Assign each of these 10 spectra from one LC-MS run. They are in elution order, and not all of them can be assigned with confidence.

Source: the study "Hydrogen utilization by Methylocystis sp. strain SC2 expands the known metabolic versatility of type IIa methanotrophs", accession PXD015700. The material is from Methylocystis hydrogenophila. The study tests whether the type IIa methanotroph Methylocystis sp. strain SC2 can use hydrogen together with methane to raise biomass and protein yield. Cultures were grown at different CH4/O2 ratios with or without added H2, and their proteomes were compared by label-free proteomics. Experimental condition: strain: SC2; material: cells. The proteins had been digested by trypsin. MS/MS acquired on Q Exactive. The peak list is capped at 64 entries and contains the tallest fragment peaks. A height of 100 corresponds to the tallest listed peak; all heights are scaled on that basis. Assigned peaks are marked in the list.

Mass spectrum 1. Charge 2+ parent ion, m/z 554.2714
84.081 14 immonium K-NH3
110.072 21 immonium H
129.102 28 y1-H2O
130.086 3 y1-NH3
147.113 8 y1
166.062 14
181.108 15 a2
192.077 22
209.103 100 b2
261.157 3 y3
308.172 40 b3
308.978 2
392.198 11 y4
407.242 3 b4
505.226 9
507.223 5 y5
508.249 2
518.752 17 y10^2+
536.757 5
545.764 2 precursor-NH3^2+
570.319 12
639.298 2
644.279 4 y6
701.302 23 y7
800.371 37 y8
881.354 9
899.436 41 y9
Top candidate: AHVVGHDMGGK
Confidence: confident, 99%
Molecular formula: C46H74N16O14S

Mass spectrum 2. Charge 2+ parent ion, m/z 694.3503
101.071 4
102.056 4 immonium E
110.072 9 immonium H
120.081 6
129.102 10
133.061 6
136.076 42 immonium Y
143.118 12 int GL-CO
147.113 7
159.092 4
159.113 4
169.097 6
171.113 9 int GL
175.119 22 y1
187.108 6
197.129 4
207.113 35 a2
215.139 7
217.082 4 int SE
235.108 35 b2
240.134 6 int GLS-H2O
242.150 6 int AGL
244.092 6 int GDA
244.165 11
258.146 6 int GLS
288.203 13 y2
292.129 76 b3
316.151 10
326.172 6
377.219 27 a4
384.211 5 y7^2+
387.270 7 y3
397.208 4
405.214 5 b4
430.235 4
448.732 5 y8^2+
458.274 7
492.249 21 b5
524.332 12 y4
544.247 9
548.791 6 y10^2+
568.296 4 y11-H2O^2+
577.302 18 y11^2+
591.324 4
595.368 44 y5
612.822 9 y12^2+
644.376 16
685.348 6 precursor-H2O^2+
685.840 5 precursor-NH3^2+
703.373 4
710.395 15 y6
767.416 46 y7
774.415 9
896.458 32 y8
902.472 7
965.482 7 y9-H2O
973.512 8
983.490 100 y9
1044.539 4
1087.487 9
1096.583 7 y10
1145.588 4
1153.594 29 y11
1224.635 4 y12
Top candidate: YAGLSEGDAHVIR
Confidence: confident, 99%
Molecular formula: C60H94N18O20

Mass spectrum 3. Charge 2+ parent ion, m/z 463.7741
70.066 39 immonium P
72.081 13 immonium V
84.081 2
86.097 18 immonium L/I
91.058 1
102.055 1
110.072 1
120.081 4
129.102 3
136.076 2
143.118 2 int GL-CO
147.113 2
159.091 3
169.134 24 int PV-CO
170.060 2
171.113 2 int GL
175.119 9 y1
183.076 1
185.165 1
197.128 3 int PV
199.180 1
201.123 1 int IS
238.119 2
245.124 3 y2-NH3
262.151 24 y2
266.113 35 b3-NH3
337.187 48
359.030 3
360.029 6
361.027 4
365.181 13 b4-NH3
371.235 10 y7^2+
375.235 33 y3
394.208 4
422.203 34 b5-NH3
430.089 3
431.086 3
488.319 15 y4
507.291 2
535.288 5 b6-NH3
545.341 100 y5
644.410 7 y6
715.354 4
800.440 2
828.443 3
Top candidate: QGPVGLISR
Confidence: confident, 99%
Molecular formula: C40H71N13O12

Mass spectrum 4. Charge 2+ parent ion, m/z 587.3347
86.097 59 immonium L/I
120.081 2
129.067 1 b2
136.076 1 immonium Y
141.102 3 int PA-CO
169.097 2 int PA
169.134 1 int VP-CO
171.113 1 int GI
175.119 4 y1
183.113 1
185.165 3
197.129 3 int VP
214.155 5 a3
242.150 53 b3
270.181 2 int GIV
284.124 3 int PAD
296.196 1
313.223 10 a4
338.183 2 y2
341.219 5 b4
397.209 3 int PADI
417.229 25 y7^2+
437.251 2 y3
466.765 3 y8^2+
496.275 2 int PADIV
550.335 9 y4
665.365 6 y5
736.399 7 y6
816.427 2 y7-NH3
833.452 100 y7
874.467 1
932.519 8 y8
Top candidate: AGIVPADIVYR
Confidence: confident, 99%
Molecular formula: C54H88N14O15

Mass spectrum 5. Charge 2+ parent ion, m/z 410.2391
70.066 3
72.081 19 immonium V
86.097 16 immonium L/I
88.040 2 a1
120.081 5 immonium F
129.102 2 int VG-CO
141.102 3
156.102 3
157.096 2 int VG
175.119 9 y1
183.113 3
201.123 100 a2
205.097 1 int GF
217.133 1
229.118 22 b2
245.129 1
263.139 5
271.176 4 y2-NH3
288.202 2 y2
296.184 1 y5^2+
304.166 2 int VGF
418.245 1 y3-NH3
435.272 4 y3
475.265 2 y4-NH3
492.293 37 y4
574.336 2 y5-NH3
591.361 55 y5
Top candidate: DIVGFLR
Confidence: probable, 95%
Molecular formula: C38H62N10O10

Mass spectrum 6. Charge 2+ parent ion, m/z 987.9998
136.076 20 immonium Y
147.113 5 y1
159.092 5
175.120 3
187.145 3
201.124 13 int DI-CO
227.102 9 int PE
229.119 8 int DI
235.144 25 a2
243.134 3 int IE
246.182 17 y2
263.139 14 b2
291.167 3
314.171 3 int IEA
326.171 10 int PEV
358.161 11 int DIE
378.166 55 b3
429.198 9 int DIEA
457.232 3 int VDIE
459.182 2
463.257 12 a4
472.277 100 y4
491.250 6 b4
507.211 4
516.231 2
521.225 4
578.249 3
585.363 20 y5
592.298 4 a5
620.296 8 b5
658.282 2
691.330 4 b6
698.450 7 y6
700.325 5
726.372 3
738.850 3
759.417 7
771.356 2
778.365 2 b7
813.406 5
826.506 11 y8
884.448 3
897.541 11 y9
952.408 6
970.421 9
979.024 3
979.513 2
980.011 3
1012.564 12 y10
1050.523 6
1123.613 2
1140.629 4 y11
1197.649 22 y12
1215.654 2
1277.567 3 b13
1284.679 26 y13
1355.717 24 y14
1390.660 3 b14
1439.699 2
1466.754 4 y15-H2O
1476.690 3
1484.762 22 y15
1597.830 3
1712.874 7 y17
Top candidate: YVDIEASGQDAGALLPEVK
Confidence: confident, 99%
Molecular formula: C87H139N21O31

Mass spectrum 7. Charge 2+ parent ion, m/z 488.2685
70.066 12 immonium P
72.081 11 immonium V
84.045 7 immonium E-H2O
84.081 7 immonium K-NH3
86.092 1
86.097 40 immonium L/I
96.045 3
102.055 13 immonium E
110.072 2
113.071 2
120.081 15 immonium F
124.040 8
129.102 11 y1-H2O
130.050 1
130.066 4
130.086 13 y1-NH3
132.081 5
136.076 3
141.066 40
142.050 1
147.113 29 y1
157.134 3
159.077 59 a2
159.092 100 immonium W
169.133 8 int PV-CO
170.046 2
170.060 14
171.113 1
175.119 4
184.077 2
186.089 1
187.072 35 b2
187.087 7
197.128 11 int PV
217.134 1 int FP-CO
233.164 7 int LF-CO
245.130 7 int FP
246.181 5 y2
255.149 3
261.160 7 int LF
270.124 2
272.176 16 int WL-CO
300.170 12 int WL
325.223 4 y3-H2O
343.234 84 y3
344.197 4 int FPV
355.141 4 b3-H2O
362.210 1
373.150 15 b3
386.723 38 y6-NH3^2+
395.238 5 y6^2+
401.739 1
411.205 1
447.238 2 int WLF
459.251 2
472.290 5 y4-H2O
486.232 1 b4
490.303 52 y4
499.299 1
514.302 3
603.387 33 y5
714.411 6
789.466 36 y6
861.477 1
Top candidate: GEWLFPVK
Confidence: confident, 99%
Molecular formula: C49H70N10O11

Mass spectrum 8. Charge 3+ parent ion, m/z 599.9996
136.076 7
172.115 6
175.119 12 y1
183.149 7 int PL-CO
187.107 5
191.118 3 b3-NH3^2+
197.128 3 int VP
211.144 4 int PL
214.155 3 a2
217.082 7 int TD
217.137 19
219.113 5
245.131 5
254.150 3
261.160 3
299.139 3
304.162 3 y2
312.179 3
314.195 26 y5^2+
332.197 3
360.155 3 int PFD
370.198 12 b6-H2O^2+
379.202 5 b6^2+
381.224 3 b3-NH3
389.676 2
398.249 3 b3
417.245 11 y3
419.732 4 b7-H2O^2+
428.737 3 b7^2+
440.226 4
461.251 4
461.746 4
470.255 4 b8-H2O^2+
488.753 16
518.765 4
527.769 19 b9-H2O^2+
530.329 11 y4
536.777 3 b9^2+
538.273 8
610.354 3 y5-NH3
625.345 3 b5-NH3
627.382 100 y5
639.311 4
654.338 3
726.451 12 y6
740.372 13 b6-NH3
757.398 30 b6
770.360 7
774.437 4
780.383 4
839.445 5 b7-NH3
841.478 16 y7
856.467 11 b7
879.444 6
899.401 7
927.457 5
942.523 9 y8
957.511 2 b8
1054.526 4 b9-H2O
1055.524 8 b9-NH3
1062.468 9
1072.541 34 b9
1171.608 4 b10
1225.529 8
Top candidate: QLRPFDVTDVPLLER
Confidence: confident, 99%
Molecular formula: C81H132N22O24

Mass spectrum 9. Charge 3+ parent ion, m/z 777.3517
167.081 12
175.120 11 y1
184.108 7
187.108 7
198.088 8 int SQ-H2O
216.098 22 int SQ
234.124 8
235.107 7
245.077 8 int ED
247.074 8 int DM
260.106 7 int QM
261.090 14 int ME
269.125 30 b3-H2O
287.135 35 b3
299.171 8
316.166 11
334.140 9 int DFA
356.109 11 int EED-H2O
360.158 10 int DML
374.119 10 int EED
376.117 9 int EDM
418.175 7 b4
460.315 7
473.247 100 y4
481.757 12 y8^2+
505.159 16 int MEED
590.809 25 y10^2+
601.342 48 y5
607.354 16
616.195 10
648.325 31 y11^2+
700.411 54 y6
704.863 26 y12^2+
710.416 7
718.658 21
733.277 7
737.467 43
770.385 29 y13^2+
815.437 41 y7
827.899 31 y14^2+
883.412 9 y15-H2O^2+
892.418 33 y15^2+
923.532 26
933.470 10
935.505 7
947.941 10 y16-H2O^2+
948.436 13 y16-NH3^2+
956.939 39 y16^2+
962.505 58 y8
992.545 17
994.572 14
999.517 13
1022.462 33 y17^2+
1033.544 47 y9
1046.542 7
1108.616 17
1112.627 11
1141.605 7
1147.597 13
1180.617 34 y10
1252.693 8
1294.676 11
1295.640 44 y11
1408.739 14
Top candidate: ASQMEEDMLDFAFDVKPNSR
Confidence: confident, 99%
Molecular formula: C99H152N26O35S2

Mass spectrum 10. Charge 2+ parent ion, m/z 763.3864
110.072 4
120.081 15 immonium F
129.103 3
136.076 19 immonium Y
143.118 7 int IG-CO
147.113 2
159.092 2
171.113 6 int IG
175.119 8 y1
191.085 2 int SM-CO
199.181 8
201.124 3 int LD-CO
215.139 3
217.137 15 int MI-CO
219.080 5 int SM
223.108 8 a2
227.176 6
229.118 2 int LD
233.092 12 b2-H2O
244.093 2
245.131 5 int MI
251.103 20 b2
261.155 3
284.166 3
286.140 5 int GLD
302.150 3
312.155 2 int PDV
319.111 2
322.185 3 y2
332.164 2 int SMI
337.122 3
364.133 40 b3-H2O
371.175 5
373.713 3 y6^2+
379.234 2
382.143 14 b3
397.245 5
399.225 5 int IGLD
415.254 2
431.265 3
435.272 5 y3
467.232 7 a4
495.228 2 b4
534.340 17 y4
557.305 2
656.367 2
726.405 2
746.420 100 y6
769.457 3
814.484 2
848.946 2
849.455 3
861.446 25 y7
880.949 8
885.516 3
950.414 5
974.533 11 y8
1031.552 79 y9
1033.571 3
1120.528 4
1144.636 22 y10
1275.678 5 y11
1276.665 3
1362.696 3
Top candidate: YSMIGLDPDVLFR
Confidence: possible, 50%
Competing matches: YSMIGLDPDVIFR - possible, 50%